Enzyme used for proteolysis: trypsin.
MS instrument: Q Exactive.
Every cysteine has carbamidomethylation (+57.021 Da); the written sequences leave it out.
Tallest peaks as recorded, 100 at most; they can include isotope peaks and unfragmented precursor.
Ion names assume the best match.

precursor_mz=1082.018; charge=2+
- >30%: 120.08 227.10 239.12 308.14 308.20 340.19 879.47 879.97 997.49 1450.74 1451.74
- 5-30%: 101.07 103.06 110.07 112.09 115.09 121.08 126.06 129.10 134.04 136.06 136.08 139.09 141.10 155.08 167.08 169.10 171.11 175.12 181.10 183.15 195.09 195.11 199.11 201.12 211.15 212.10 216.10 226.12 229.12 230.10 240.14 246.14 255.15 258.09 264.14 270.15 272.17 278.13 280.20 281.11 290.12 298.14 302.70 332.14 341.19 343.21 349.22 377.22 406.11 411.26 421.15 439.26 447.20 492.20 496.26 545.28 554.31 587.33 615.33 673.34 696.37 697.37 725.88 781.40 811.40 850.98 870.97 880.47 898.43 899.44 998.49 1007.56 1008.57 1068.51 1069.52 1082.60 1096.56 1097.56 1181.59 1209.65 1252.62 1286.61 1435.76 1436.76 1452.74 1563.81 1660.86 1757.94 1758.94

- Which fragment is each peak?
  Q immonium (101.07), H immonium (110.07), R-NH3 immonium (112.09), F immonium (120.08), F immonium+i (121.08), Y immonium (136.08), y_1 (175.12), b_2 (239.12), y_2-NH3 (255.15), int PTA (270.15), y_2 (272.17), b_3-H3PO4 (308.14), int PPI (308.20), y_3 (343.21), b_3 (406.11), b_6-H3PO4 (615.33), y_13^2 (725.88), y_6 (781.40), y_16^2 (879.47), y_16^2+i (879.97), y_16^2+2i (880.47), y_8 (997.49), y_8+i (998.49), y_9 (1068.51), y_9+i (1069.52), y_10 (1181.59), y_11 (1252.62), y_13 (1450.74), y_13+i (1451.74), y_13+2i (1452.74), y_14 (1563.81), y_15 (1660.86), y_16 (1757.94), y_16+i (1758.94)

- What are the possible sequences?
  {"THS(ph)PPIPTAIASEYFQAPR": "95%"}